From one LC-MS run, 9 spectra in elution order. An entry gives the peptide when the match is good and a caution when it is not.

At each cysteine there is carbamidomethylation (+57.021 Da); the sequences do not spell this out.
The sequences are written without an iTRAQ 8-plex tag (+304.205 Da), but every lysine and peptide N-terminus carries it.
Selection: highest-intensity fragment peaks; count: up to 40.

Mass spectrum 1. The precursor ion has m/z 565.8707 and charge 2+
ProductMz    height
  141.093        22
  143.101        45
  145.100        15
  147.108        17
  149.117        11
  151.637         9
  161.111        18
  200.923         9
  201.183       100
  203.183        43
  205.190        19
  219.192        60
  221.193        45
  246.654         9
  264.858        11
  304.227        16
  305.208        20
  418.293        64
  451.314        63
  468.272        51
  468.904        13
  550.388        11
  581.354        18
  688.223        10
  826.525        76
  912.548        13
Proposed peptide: unknown

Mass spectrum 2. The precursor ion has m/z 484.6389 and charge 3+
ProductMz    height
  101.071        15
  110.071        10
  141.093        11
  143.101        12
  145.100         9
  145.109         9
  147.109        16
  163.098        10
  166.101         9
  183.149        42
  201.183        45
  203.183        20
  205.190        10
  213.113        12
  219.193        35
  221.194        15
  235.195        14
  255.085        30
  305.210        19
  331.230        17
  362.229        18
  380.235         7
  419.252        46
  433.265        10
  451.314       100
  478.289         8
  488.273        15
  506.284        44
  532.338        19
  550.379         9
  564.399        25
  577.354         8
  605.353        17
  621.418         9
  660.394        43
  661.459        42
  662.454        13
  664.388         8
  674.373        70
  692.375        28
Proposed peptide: GGSVSVPLK
Estimated confidence: high, 99%
Backbone bonds with an ion: 8 of 8
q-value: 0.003
Peak annotations: intact tag 305.210, y3^2 331.230, b1 362.229, b2 419.252, y1 451.314, a3 478.289, b3-H2O 488.273, b3 506.284, y2 564.399, a4 577.354, b4 605.353, y3 661.459, a5 664.388, b5-H2O 674.373, b5 692.375

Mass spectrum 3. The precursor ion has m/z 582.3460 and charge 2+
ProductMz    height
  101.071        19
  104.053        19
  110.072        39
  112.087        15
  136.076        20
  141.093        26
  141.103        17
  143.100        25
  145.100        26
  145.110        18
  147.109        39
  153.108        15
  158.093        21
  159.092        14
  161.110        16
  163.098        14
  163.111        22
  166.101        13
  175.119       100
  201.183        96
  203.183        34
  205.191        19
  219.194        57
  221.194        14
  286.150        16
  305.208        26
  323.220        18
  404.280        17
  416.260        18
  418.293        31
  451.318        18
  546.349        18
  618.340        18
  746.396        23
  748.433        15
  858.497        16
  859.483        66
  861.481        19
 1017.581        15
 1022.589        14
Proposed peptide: no reliable match

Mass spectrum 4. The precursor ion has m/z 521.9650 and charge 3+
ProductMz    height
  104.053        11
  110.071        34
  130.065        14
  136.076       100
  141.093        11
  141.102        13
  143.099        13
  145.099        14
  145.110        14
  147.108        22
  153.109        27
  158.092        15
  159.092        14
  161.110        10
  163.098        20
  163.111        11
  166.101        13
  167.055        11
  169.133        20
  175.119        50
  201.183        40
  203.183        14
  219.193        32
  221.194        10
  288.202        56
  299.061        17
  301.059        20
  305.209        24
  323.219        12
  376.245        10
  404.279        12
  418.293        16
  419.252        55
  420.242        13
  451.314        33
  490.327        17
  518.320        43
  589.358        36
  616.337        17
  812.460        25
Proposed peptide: NVAYPVNVDIR
Estimated confidence: fairly high, 90%
Backbone bonds with an ion: 7 of 10
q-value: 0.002
Peak annotations: imm Y 136.076, y1-NH3 158.092, y1 175.119, y2 288.202, intact tag 305.209, b1 419.252, a2 490.327, b2 518.320, b3 589.358, y5 616.337, y7 812.460

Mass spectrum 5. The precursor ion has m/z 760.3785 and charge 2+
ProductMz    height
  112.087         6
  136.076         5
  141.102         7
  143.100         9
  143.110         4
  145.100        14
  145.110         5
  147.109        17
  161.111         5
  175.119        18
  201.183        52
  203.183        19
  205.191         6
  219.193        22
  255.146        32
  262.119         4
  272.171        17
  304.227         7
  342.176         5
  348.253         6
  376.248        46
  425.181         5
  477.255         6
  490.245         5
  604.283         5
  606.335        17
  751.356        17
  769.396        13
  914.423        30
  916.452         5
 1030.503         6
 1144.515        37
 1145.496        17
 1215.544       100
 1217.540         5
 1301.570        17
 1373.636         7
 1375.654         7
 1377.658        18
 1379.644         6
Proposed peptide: ATEYFNMSPR
Estimated confidence: high, 98%
Backbone bonds with an ion: 7 of 9
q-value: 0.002
Peak annotations: imm R-NH3 112.087, imm Y 136.076, y1 175.119, y2-NH3 255.146, int(FN) 262.119, y2 272.171, y3-NH3 342.176, a1 348.253, b1 376.248, int(YFN) 425.181, y4 490.245, y5 604.283, b3 606.335, y6 751.356, b4 769.396, y7 914.423, b6 1030.503, y9 1144.515

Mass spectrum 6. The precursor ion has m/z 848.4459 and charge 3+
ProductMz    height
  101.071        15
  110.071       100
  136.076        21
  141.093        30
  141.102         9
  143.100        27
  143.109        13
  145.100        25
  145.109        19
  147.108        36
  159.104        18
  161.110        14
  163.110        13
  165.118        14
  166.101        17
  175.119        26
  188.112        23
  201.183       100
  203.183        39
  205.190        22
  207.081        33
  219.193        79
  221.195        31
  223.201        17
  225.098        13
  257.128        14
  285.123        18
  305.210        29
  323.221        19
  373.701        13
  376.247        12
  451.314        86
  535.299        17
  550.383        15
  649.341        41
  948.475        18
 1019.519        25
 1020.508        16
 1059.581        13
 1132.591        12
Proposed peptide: TENPMAALAHQSYQM[Oxidation]VK
Estimated confidence: medium, 70%
Also possible: TENPMAALAH[Oxidation]QSYQMVK [very low, 10%]; anything else [very low, 20%]
Peak annotations (best match): imm Q 101.071, imm H 110.071, imm Y 136.076, intact tag 305.210, y1 451.314, b2 535.299, y2 550.383, b3 649.341, b6 948.475, b8 1132.591

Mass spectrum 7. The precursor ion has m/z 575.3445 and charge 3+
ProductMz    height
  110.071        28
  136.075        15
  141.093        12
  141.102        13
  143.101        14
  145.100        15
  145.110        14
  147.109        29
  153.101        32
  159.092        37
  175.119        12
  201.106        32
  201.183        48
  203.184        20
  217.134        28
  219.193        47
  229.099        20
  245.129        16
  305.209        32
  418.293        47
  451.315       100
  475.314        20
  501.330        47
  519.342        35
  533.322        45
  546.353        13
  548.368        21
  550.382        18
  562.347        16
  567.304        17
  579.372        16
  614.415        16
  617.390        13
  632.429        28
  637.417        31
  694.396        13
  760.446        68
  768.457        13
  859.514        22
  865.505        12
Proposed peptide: LTIPFGPDQK
Estimated confidence: fairly high, 90%
Backbone bonds with an ion: 6 of 9
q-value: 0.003
Peak annotations: intact tag 305.209, b1 418.293, y1 451.315, b2-H2O 501.330, b2 519.342, y2-NH3 562.347, y2 579.372, b3-H2O 614.415, b3 632.429, y3 694.396

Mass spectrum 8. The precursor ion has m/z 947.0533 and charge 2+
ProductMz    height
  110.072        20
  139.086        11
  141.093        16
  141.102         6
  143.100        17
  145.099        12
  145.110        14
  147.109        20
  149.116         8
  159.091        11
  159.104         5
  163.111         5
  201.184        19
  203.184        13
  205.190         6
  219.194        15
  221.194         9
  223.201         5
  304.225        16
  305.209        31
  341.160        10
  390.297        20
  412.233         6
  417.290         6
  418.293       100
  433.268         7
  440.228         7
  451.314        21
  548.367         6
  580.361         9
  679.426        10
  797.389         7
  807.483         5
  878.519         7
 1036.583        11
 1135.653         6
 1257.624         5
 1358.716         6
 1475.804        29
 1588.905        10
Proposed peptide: LPGWVSAAQVEK
Estimated confidence: high, 99%
Backbone bonds with an ion: 8 of 11
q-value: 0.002
Peak annotations: imm W 159.091, intact tag 305.209, int(PGW) 341.160, a1 390.297, b1 418.293, int(PGWV) 440.228, y1 451.314, y2 580.361, y3 679.426, y4 807.483, y5 878.519, y7 1036.583, y8 1135.653, y11 1475.804

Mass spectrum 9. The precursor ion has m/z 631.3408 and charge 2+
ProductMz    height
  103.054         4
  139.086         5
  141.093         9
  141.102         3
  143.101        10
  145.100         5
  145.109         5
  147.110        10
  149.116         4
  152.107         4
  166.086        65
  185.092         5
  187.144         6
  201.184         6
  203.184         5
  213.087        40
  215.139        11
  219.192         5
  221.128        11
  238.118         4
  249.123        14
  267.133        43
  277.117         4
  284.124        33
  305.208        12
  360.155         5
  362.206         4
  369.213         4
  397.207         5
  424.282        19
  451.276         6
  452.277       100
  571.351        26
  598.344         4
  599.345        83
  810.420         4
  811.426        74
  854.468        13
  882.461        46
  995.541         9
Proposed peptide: FFPDALTF
Estimated confidence: fairly high, 90%
Backbone bonds with an ion: 6 of 7
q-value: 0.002
Peak annotations: y1 166.086, int(PD-CO) 185.092, int(LT-CO) 187.144, int(PD) 213.087, int(LT) 215.139, y2-H2O 249.123, y2 267.133, int(PDA) 284.124, int(FPD) 360.155, y3-H2O 362.206, int(PDAL) 397.207, a1 424.282, b1 452.277, a2 571.351, b2 599.345, b4 811.426, a5 854.468, b5 882.461, b6 995.541

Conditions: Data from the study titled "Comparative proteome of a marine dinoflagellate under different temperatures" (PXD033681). The sample originates from Prorocentrum donghaiense. The study asks how temperature changes the proteome of the marine dinoflagellate Prorocentrum donghaiense. Cultures were acclimated semi-continuously at 19, 22, 25 and 28 °C, and two biological replicates per temperature were combined in one iTRAQ 8-plex set that was fractionated before LC-MS/MS. Recorded for this sample: material: cells; medium: K medium in filtered seawater (30 psu); itraq mix: 19, 22, 25 and 28 °C, two biological replicates each. Digestion: trypsin. Instrument used: Q Exactive. Fragmentation used: HCD.